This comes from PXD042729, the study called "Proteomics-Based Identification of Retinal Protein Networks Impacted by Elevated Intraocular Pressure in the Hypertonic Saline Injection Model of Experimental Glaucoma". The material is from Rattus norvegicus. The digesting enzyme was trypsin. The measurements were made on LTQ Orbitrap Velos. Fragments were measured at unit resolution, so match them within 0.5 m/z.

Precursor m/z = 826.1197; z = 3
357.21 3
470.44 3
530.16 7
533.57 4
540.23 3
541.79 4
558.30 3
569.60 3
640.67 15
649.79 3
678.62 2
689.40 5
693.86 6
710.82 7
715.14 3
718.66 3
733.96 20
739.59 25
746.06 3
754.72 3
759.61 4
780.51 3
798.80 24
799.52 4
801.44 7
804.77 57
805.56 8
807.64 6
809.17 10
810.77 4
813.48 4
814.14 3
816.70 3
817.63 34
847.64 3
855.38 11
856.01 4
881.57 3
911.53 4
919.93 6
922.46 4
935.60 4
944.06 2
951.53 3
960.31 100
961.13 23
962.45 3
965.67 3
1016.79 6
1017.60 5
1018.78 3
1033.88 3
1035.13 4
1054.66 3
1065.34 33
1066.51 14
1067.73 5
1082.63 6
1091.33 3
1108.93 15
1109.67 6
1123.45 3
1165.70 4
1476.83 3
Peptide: MESPIPILPLPTPDSETEKLIR
Posterior probability: 90%
Modified residues: none; Formula: C111H186N26O35S; Mass error: +3.2 ppm; Matched intensity: 42%; Bond coverage: 8 of 21; Observed mass: 2475.337 Da; Residues the ladder does not order: M1-E2, P9-E16, T17-R22
Fragment annotation: 540.23 b5-H2O; 558.30 b5; 640.67 y17+++; 739.59 y20+++; 759.61 y6; 798.80 y14++; 855.38 y15++; 881.57 b8; 911.53 y16++; 960.31 y17++; 1016.79 y18++; 1065.34 y19++; 1108.93 y20++